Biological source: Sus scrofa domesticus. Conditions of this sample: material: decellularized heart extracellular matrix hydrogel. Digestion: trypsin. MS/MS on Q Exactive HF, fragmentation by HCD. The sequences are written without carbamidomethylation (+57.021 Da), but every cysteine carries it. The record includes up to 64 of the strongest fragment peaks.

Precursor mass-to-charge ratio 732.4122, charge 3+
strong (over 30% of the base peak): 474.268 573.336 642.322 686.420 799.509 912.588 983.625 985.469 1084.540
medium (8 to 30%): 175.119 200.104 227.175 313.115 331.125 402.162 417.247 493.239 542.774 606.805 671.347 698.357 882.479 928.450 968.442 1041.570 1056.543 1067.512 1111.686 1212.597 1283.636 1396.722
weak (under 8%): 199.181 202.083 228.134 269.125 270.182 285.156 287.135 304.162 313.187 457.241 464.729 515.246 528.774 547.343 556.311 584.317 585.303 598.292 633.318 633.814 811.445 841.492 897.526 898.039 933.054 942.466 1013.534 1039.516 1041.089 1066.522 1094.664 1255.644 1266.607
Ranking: {"(+43.01)-ASEALRQEGVQALILVGLER": "85%"}
Intensity explained: 92% | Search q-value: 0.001 | Neutral mass: 2194.215 Da | Residues whose order the peaks leave open: Q7-E8
Annotated peaks: y1 at 175.119, LI-CO internal at 199.181, QA internal at 200.104, b2 at 202.083, LI internal at 227.175, VQ internal at 228.134, LVG internal at 270.182, GVQ internal at 285.156, y2-NH3 at 287.135, y2 at 304.162, b3-H2O at 313.115, QAL internal at 313.187, b3 at 331.125, b4 at 402.162, y3 at 417.247, y4-NH3 at 457.241, b8^2 at 464.729, y4 at 474.268, b9^2 at 493.239, b5 at 515.246, b10^2 at 542.774, y10-H2O^2 at 547.343, y5-NH3 at 556.311, y5 at 573.336, b11-NH3^2 at 598.292, b11^2 at 606.805, b12-H2O^2 at 633.318, b12-NH3^2 at 633.814, b12^2 at 642.322, b6 at 671.347, y6 at 686.420, y7 at 799.509, y8 at 912.588, b8 at 928.450, y17^2 at 933.054, b9-NH3 at 968.442, y9 at 983.625, b9 at 985.469, y19^2 at 1041.089, a10 at 1056.543, b10-H2O at 1066.522, b10-NH3 at 1067.512, b10 at 1084.540, y10-NH3 at 1094.664, y10 at 1111.686, b11 at 1212.597, a12 at 1255.644, b12-NH3 at 1266.607, b12 at 1283.636, b13 at 1396.722